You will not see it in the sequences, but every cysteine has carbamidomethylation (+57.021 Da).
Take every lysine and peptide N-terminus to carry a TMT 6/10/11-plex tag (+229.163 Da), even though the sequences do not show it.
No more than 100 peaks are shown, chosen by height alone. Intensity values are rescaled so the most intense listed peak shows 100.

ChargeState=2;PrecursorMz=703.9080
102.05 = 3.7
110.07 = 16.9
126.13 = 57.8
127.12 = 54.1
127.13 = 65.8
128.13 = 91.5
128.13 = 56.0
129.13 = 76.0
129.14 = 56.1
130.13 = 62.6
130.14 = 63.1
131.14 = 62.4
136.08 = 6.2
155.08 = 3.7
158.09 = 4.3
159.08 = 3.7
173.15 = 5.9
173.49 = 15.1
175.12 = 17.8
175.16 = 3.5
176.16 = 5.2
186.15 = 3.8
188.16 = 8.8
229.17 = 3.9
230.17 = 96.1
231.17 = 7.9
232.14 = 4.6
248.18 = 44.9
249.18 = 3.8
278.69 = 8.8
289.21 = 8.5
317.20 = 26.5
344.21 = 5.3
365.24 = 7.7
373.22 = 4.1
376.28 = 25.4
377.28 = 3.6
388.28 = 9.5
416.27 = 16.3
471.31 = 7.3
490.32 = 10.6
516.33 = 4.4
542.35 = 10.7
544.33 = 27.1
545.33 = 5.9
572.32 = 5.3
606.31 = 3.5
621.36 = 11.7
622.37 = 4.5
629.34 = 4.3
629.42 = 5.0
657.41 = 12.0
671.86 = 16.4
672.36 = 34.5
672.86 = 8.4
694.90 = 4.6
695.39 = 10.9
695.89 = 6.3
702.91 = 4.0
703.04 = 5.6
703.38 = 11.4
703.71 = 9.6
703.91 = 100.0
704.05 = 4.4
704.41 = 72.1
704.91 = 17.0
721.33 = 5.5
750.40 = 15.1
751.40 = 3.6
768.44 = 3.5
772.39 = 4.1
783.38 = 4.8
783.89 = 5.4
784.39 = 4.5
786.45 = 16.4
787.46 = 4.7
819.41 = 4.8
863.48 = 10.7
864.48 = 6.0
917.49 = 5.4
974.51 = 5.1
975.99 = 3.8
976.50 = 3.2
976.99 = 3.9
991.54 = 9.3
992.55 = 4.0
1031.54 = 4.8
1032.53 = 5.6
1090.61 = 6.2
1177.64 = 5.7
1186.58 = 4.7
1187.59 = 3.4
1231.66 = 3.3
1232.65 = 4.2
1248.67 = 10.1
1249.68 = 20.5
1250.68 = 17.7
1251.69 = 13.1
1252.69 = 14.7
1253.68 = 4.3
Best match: SVQIEMNK [near certain, 99%]
Modified residues: only the fixed ones; Monoisotopic mass: 1405.8005 Da; Error: +0.7 ppm; Cleavages seen: 7 of 7; Cleavage: one end was not made by the enzyme
Peaks accounted for: immonium E (102.05), reporter (126.13), reporter (127.12), reporter (127.13), reporter (128.13), reporter (128.13), reporter (129.13), reporter (129.14), reporter (130.13), reporter (130.14), reporter (131.14), whole tag (230.17), whole tag iso1 (231.17), a1 (289.21), b1 (317.20), y1 (376.28), y1 iso1 (377.28), a2 (388.28), b2 (416.27), y2 (490.32), a3 (516.33), b3 (544.33), b3 iso1 (545.33), y3 (621.36), a4 (629.42), b4 (657.41), p-H2O++ (694.90), p-NH3++ (695.39), p-NH3++ iso1 (695.89), p++ (703.91), p++ iso1 (704.41), p++ iso2 (704.91), y4 (750.40), y4 iso1 (751.40), b5-H2O (768.44), b5 (786.45), b5 iso1 (787.46), y5 (863.48), y5 iso1 (864.48), b6 (917.49), y6-NH3 (974.51), y6 (991.54), y6 iso1 (992.55), b7 (1031.54), y7 (1090.61)

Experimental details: The sample was taken from Sus scrofa domesticus. Conditions of this sample: strain: Large White; material: myocardial tissue. Peptides were produced with trypsin as the protease. How were the spectra acquired? On Orbitrap Fusion, using HCD.